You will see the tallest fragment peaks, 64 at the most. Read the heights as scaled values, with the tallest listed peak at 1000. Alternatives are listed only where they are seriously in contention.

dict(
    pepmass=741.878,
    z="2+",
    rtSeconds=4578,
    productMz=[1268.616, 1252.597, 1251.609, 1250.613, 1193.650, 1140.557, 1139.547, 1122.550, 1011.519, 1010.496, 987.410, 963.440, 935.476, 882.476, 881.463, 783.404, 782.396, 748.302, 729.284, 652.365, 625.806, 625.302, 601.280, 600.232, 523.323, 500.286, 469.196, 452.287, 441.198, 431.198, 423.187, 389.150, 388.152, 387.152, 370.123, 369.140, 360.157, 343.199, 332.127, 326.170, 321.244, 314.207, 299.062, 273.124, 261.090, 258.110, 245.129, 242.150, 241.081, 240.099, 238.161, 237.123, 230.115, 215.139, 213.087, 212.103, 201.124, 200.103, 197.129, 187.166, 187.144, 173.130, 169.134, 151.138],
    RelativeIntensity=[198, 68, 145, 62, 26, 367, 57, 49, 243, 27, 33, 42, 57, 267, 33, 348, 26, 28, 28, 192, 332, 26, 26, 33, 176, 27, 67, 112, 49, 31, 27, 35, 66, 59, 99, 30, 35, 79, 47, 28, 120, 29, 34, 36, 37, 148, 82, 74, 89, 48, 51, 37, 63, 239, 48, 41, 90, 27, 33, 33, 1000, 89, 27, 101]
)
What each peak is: 151.138 = y1 +K[Label:2H(4)], 321.244 = y3 +GI, 452.287 = y4 +M, 523.323 = y5 +A, 652.365 = y6 +E, 783.404 = y7 +M, 882.476 = y8 +V, 1011.519 = y9 +E, 1140.557 = y10 +E, 1268.616 = y11 +Q, 215.139 = b2 +TL, 343.199 = b3 +Q, 601.280 = b5 +EE, 1122.550 = y10-H2O, 1250.613 = y11-H2O, 625.806 = y11-H2O²⁺, 197.129 = b2-H2O, 326.170 = b3-NH3, 187.144 = a2, 230.115 = int. QE-CO, 240.099 = int. QE-H2O, 242.150 = int. LQ, 258.110 = int. QE, 261.090 = int. ME, 332.127 = int. MEA, 360.157 = int. EVM, 369.140 = int. QEE-H2O, 387.152 = int. QEE, 389.150 = int. EAMG, 431.198 = int. VMEA
Peptide call: TLQEEVMEAMGIK[Label:2H(4)]
Confidence: high
Could also be: none in contention
Modified residues: a SILAC label on K13
Cleavages seen: 10 of 12
Protein match: Large ribosomal subunit protein uL24m (MRPL24, Q96A35)
Location: 193-205
Precursor neutral mass: 1481.741 Da

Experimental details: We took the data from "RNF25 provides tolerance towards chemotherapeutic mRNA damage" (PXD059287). Taxonomy: Homo sapiens. Proteolysis: trypsin. Which instrument and fragmentation? Q Exactive Plus and HCD.